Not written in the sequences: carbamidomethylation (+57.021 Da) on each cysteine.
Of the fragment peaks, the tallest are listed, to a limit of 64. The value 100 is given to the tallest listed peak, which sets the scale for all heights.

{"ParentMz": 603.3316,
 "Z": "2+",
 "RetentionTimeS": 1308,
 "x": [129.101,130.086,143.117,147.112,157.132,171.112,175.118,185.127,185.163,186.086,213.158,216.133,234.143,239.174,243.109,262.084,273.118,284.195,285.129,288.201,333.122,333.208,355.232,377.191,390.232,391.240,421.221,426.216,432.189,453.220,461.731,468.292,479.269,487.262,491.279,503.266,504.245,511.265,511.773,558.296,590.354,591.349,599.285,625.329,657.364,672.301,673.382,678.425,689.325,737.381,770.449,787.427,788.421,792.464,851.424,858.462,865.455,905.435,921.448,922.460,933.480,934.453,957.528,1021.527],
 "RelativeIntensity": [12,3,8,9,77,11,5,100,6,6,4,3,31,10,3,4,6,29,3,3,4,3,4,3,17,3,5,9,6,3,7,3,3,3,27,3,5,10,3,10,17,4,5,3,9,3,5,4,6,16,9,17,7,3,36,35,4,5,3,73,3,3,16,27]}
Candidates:
1. ALVANM[Oxidation]VTGVSK	0.99
Chemical formula: C51H92N14O17S; Monoisotopic mass: 1204.6486 Da; Mass error: +0.1 ppm; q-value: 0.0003; Precursor neutral mass: 1204.649 Da; Order taken from the database: A1-L2, M6-V7
Peak identities:
- y1-H2O, 129.101
- y1-NH3, 130.086
- int(VA-CO), 143.117
- y1, 147.112
- a2, 157.132
- int(VA), 171.112
- b2, 185.127
- int(LV-CO), 185.163
- int(AN), 186.086
- int(LV), 213.158
- y2-H2O, 216.133
- y2, 234.143
- int(NM[Oxidation]), 262.084
- b3, 284.195
- int(ANM[Oxidation]), 333.122
- y3, 333.208
- b4, 355.232
- y4, 390.232
- y8++, 426.216
- int(VANM[Oxidation]), 432.189
- y9-NH3++, 453.220
- y9++, 461.731
- y10-CH4SO++, 479.269
- y5, 491.279
- y10++, 511.265
- b6-NH3, 599.285
- y7-CH4SO, 673.382
- y7, 737.381
- y8-CH4SO, 787.427
- y8, 851.424
- y9-CH4SO, 858.462
- y9-NH3, 905.435
- y9, 922.460
- y10-CH4SO, 957.528
- y10, 1021.527

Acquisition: Proteolysis: trypsin. Note that the data were acquired on Orbitrap Exploris 480 with HCD fragmentation.